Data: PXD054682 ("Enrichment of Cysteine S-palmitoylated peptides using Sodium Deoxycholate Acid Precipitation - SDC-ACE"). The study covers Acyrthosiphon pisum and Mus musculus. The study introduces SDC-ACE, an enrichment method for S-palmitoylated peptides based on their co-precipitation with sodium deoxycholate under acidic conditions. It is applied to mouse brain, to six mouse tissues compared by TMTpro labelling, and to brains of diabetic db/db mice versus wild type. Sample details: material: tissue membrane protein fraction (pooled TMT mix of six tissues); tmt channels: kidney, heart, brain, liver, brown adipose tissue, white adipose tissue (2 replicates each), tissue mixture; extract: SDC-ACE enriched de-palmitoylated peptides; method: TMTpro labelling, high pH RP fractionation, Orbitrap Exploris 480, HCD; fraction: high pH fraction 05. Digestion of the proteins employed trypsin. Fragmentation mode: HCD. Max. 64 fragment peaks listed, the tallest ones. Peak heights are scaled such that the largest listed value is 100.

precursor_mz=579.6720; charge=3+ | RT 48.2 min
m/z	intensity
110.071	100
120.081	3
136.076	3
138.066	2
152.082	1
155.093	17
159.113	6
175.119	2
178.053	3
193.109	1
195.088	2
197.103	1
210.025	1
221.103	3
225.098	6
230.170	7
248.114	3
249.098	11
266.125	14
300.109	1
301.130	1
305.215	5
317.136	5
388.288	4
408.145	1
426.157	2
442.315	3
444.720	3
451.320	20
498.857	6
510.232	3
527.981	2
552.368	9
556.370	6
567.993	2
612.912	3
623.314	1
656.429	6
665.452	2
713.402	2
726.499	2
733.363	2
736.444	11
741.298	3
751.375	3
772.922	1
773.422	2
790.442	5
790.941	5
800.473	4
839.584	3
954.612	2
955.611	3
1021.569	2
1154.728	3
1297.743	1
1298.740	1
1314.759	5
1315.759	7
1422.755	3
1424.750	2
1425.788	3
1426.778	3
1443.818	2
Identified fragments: Imm-H 110.07 | b2-H2O 248.11 | b2-NH3 249.10 | b2 266.13 | tag ion 305.22 | b3-H2O 408.15 | b3 426.16 | y2²⁺ 442.32 | y1 451.32 | y3²⁺ 498.86 | y4²⁺ 556.37 | y5²⁺ 612.91 | y6²⁺ 656.43 | y7²⁺ 736.44 | b6 741.30 | y8²⁺ 800.47
Rank 1: HQC(+57.02)SIDLK(+304.21)K(+304.21)
Confidence: 0.99
Could also be: none close
Chemical formula: C63[13C]14H131N17[15N]4O21S | Calculated mass: 1735.9900 Da | Matched intensity: 56% | Backbone bonds with an ion: 8 of 8 | Residues the ladder does not order: none